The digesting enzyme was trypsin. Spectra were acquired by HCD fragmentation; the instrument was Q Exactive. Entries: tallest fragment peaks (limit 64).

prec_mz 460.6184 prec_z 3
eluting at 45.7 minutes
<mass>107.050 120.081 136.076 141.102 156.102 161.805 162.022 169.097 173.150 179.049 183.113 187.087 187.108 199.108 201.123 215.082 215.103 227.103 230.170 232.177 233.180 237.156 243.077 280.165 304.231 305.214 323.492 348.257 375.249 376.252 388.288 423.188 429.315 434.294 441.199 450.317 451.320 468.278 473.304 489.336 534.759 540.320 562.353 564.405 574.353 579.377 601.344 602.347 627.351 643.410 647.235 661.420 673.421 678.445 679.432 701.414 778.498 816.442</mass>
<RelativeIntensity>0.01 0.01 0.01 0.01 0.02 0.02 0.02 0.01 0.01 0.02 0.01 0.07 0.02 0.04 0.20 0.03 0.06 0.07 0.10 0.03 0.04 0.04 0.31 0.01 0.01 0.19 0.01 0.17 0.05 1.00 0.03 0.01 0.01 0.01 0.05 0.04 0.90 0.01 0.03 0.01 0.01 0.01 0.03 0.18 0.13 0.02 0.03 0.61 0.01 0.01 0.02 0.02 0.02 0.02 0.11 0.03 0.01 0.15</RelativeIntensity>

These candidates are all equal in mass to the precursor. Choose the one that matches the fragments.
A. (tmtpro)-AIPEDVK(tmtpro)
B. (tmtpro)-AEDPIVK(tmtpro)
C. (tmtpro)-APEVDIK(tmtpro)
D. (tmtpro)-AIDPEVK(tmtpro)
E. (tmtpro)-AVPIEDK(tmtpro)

Option: C; peptide: (tmtpro)-APEVDIK(tmtpro).

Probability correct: 0.99
Ion assignments: 376.252 -> b(1), 451.320 -> y(1), 602.347 -> b(3), 305.214 -> tag ion, 564.405 -> y(2), 348.257 -> a(1), 816.442 -> b(5), 574.353 -> a(3), 679.432 -> y(3), 227.103 -> int(PE), 215.103 -> int(VD), 441.199 -> int(PEVD), 199.108 -> int(PE-CO), 473.304 -> b(2), 701.414 -> b(4), 187.108 -> int(VD-CO), 673.421 -> a(4), 661.420 -> y(3)-H2O, 434.294 -> y(1)-NH3, 778.498 -> y(4)